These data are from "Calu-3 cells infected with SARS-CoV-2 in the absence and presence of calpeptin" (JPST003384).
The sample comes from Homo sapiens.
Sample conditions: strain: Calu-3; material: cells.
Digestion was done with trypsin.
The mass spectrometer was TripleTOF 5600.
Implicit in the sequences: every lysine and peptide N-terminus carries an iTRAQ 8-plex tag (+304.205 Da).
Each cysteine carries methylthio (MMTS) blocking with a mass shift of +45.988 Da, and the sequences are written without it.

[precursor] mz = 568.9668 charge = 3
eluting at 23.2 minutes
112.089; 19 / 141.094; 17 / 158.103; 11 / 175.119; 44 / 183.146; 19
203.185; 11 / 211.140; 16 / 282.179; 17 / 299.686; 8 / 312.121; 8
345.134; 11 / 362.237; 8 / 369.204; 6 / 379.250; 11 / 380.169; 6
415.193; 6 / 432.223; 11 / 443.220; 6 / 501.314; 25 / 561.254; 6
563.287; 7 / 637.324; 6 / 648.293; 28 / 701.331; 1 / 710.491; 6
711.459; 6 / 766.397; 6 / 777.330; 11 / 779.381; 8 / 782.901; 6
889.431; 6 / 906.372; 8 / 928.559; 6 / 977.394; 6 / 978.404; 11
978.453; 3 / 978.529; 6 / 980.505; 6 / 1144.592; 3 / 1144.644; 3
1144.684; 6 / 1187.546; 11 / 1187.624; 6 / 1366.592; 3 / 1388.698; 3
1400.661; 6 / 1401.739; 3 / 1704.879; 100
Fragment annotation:
112.089: immonium R-17
175.119: y1
282.179: internal-PLA
299.686: b3-17(2+)
362.237: b1
380.169: y6-18(2+)
415.193: y3-17
432.223: y3
501.314: b2-17
561.254: y4
563.287: precursor-17(3+)
648.293: y5
711.459: b4-17
777.330: y6
906.372: y7
928.559: b6
1144.644: b8
1187.546: y10
1401.739: b10
1704.879: precursor
Call: GRPLAEESEQER
Chance of being right: 0.99
Modifications: only the fixed ones
Monoisotopic mass: 1703.8745 Da
Explained intensity: 61%
Taxon: Homo sapiens
Order not shown by the fragments: P3-A5